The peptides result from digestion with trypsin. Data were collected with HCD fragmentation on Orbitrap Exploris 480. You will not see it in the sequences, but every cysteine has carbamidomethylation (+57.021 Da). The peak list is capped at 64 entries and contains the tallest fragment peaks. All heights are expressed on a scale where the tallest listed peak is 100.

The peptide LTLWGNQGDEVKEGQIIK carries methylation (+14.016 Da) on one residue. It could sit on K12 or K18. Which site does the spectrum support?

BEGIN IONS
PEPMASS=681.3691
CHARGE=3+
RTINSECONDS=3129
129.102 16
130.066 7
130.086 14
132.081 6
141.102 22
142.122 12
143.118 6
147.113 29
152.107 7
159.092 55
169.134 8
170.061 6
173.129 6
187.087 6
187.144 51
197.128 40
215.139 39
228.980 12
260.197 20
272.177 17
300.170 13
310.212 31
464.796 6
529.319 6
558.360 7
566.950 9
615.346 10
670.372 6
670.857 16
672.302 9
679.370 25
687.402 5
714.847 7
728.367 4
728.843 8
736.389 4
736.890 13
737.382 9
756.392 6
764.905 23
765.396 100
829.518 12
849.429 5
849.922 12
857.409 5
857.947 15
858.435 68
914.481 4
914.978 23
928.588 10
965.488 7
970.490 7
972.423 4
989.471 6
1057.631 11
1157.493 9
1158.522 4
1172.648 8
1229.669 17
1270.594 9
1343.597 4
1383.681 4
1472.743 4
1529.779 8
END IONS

The modification must be on K12, not on K18, to fit y1 at 147.113, y2 at 260.197 and y5 at 558.360. It sits on K12: LTLWGNQGDEVK[+14.0157]EGQIIK.

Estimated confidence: high, 90%
Peak labels:
y1-H2O	129.102
y1-NH3	130.086
y1	147.113
Imm-W	159.092
y3 2+	187.144
b2-H2O	197.128
b2	215.139
y2	260.197
int. LW-CO	272.177
int. LW	300.170
b3-H2O	310.212
y8 2+	464.796
y9 2+	529.319
y5	558.360
y11 2+	615.346
y6-NH3	670.372
y12-NH3 2+	670.857
y12 2+	679.370
y6	687.402
y13 2+	736.389
y14-NH3 2+	756.392
y14 2+	764.905
y7	829.518
y15-NH3 2+	849.429
y15 2+	857.947
y16 2+	914.481
y8	928.588
y9	1057.631
y10	1172.648
y11	1229.669